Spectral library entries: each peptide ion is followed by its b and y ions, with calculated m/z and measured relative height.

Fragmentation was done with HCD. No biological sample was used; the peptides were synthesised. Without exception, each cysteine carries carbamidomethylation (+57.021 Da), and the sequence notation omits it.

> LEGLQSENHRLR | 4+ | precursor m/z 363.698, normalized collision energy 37
{175.119, 10000} "y1";
{222.656, 248} "y3++";
{243.134, 7500} "b2";
{288.203, 4255} "y2";
{291.185, 2646} "y4++";
{300.155, 7070} "b3";
{348.207, 4709} "y5++";
{412.728, 2102} "y6++";
{413.239, 1193} "b4";
{444.304, 384} "y3";
{456.244, 7871} "y7++";
{520.273, 1930} "y8++";
{576.815, 193} "y9++";
{581.363, 507} "y4";
{605.326, 321} "y10++";
{695.406, 251} "y5";
{911.481, 167} "y7"

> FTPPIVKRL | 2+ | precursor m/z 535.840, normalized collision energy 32
{132.102, 440} "y1";
{249.123, 563} "b2";
{363.255, 3306} "y6++";
{411.782, 10000} "y7++";
{416.298, 179} "y3";
{462.305, 153} "y8++";
{515.366, 642} "y4";
{628.450, 580} "y5";
{725.503, 3337} "y6";
{822.556, 3145} "y7"

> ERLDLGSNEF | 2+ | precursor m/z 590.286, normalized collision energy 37
{166.086, 8013} "y1";
{286.151, 1221} "b2";
{314.177, 157} "b5++";
{342.687, 250} "b6++";
{399.235, 510} "b3";
{409.172, 422} "y3";
{507.746, 414} "b9++";
{514.262, 10000} "b4";
{627.346, 3494} "b5";
{684.367, 5049} "b6";
{771.400, 3677} "b7";
{885.442, 7681} "b8";
{1014.485, 2703} "b9"

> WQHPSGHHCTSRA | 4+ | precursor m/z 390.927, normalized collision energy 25
{297.637, 443} "y5++";
{333.188, 721} "y3";
{347.159, 360} "b6++";
{366.166, 5229} "y6++";
{370.502, 3953} "y10+++";
{416.188, 329} "y11+++";
{434.236, 1782} "y4";
{434.696, 922} "y7++";
{452.204, 723} "b3";
{458.874, 815} "y12+++";
{463.206, 1137} "y8++";
{506.723, 3032} "y9++";
{555.249, 10000} "y10++";
{594.266, 3801} "y5";
{731.325, 1411} "y6"

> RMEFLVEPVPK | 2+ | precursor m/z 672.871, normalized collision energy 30
{147.113, 629} "y1";
{244.166, 10000} "y2";
{339.176, 80} "b5++";
{343.234, 131} "y3";
{388.710, 326} "b6++";
{417.191, 152} "b3";
{440.287, 1019} "y4";
{453.231, 518} "b7++";
{501.758, 156} "b8++";
{564.260, 124} "b4";
{569.329, 82} "y5";
{668.398, 45} "y6";
{677.344, 616} "b5";
{776.412, 988} "b6";
{905.455, 4099} "b7";
{928.550, 105} "y8";
{1002.508, 247} "b8";
{1101.576, 7764} "b9";
{1188.633, 41} "y10"